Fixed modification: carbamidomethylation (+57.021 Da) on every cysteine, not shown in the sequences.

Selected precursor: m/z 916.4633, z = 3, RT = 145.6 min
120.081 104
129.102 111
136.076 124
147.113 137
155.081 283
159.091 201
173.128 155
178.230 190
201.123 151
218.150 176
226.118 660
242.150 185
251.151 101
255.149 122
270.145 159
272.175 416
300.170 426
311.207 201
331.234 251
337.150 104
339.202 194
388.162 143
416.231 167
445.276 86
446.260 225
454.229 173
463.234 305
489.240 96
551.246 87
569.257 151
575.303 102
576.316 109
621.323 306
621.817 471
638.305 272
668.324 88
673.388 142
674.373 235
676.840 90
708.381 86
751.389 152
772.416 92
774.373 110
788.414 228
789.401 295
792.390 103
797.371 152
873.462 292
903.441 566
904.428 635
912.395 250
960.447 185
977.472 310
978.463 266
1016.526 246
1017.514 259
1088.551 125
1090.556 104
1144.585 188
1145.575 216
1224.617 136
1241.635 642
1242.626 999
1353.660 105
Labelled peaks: 1242.626 [y12] | 226.118 [int(QP)] | 904.428 [y8] | 621.817 [y12^2] | 300.170 [b2] | 272.175 [a2] | 977.472 [b8] | 463.234 [b3] | 789.401 [y7] | 155.081 [int(PG)] | 1017.514 [y9] | 331.234 [y3] | 674.373 [y6] | 446.260 [y4] | 1145.575 [y11] | 159.091 [W immonium] | 339.202 [int(LQP)] | 242.150 [int(LQ)] | 960.447 [b8-NH3] | 218.150 [y2] | 454.229 [int(PGALD)] | 201.123 [y2-NH3] | 569.257 [int(PGALDD)] | 147.113 [y1] | 1224.617 [y23^2] | 1088.551 [y10] | 136.076 [Y immonium] | 129.102 [y1-H2O] | 774.373 [b6-H2O] | 576.316 [b4] | 1353.660 [y13-NH3] | 1090.556 [b9] | 792.390 [b6] | 575.303 [y5] | 676.840 [y13-H2O^2]
Best match: WLYLSENALSSLQPGALDDVEN[Deamidated]LAK (confidence 98%)
Mods: deamidation on N22
Molecular formula: C123H191N29O42
Calculated mass: 2746.3701 Da
Protein: Chondroadherin (CHAD, O15335)
Species: Homo sapiens
Measured neutral mass: 2746.368 Da

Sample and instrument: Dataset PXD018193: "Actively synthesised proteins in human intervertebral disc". The sample under study is from Homo sapiens. Experimental condition: material: annulus fibrosus; treatment: ex vivo explant culture with heavy arginine and lysine in hypoxia (1% oxygen); time: 7 days; medium: arginine- and lysine-free alpha-MEM with 10% dialysed FBS, Arg6 and Lys4. Proteins were proteolysed with trypsin. Fragmentation was carried out by HCD, with Orbitrap Fusion Lumos as the instrument.